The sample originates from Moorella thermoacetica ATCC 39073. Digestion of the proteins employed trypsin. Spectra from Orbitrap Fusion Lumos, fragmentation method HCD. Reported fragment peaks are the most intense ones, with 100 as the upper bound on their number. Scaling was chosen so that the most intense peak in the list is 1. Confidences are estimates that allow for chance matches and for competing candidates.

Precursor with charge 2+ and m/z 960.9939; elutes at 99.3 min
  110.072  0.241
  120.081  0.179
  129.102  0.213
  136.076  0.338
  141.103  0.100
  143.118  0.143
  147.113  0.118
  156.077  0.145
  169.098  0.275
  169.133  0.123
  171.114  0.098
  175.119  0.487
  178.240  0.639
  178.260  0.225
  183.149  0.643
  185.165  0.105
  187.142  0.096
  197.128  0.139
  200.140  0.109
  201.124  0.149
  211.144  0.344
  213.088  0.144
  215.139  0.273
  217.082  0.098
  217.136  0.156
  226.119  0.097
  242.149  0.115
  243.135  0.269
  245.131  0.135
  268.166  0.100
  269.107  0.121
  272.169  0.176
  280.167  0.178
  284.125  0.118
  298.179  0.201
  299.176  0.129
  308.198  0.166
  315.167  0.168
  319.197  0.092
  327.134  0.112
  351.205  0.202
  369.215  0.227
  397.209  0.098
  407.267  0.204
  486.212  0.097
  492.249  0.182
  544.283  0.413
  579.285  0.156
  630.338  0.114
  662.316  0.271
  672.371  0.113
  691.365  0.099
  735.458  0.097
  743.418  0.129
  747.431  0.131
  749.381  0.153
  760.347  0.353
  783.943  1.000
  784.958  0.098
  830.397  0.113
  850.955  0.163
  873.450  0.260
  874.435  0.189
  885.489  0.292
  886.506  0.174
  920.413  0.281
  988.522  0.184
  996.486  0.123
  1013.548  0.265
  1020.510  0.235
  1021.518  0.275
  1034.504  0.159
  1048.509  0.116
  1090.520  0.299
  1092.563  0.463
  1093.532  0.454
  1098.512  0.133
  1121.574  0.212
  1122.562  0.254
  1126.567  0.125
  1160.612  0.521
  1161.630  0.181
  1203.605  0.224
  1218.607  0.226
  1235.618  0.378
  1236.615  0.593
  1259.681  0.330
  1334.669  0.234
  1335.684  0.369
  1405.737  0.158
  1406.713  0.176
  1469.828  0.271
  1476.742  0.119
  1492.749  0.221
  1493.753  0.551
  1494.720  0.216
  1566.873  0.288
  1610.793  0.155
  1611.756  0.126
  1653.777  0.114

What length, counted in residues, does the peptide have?
Its length is 18 residues.

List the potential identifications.
FAPISAVNTFITDSNAPR [99%]

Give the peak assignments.
y1 at 175.119, y5 at 544.283, y11 at 1235.618, y7 at 760.347, y9 M+1 at 1021.518, y8 at 873.450, y9 at 1020.510, y12 at 1334.669, y14 at 1492.749, y10 at 1121.574, b11 at 1161.630, imm(F) at 120.081, y2 at 272.169

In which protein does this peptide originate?
Transcriptional regulator, GntR family (Moth_0608, Q2RKV1), residues 221 to 238.

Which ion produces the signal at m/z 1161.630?
Ion: b11. m/z: 1161.630. Corresponds to the first 11 residues (FAPISAVNTFI), charge 1+.